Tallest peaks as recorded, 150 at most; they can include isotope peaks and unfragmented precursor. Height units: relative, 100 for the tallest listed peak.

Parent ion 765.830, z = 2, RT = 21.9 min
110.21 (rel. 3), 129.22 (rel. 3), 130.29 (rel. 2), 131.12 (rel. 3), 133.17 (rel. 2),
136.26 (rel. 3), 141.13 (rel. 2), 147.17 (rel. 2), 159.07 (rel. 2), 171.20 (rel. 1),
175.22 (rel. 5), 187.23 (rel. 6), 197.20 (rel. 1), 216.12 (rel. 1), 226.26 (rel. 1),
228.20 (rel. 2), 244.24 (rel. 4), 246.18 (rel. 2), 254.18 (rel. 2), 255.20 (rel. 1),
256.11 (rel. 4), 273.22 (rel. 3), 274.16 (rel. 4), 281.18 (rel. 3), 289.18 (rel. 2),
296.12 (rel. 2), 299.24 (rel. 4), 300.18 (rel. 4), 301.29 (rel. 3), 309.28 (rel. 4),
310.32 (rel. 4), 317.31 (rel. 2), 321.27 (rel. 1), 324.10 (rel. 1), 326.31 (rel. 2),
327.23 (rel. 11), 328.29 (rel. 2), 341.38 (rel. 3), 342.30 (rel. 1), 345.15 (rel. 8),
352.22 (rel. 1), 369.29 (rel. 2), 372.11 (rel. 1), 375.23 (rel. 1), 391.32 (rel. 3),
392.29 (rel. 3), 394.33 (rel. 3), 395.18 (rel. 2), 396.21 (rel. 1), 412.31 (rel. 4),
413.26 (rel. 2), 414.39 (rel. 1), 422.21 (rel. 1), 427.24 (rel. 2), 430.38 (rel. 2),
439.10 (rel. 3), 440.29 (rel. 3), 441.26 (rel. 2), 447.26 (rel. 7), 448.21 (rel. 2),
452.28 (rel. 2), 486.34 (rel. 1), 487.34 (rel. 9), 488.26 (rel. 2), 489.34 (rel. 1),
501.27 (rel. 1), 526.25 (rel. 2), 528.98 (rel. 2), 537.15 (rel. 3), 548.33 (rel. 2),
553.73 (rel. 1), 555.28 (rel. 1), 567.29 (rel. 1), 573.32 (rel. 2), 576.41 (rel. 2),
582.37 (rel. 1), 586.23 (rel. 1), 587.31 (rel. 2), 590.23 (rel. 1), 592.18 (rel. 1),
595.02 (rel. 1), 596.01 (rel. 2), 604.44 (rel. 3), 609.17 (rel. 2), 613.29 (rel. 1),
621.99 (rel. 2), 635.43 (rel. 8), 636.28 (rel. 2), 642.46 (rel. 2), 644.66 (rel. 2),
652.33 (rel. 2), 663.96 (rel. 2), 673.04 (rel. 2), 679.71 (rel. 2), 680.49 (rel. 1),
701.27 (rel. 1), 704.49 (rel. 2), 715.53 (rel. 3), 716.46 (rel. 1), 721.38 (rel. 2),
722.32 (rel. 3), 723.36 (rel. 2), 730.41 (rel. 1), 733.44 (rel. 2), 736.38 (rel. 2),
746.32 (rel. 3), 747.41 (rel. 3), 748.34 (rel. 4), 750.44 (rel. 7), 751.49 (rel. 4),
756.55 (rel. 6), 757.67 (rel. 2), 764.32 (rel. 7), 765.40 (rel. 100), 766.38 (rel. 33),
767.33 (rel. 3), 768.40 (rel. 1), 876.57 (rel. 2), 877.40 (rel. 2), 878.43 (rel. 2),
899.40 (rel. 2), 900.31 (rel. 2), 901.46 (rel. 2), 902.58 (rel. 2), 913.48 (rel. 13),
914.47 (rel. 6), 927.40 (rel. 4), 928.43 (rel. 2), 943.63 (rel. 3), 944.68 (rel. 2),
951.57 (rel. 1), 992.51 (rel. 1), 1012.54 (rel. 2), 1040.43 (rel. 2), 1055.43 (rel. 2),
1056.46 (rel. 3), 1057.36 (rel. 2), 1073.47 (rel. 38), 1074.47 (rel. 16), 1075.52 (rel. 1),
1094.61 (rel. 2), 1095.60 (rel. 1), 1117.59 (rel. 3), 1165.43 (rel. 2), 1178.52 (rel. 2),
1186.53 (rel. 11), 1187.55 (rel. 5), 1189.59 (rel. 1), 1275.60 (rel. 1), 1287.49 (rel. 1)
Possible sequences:
1. ADGTIC[Carbamidomethyl]YDSTHYK [near certain, 99%]
PTMs: carbamidomethylation on C6 | Share of listed intensity explained: 30% | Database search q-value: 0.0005 | Taxon: Homo sapiens | Precursor neutral mass: 1529.645 Da | Order taken from the database: A1-D2
Fragment matches: 110.21 (imm H), 136.26 (imm Y), 147.17 (y(1)+), 159.07 (a(2)+), 187.23 (b(2)+), 216.12 (a(3)+), 226.26 (b(3)-H2O+), 244.24 (b(3)+), 310.32 (y(2)+), 317.31 (a(4)+), 327.23 (b(4)-H2O+), 345.15 (b(4)+), 440.29 (b(5)-H2O+), 447.26 (y(3)+), 448.21 (y(3)+ M+1), 548.33 (y(4)+), 635.43 (y(5)+), 636.28 (y(5)+ M+1), 750.44 (y(6)+), 751.49 (y(6)+ M+1), 913.48 (y(7)+), 914.47 (y(7)+ M+1), 1073.47 (y(8)+), 1074.47 (y(8)+ M+1), 1186.53 (y(9)+), 1187.55 (y(9)+ M+1)

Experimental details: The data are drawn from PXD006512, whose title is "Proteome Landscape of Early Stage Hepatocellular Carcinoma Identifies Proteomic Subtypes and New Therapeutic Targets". The sample was obtained from Homo sapiens. Protease used: trypsin. For these measurements the instrument was Orbitrap Fusion and fragmentation was done by HCD. The fragment scans are low resolution (about ±0.5 m/z).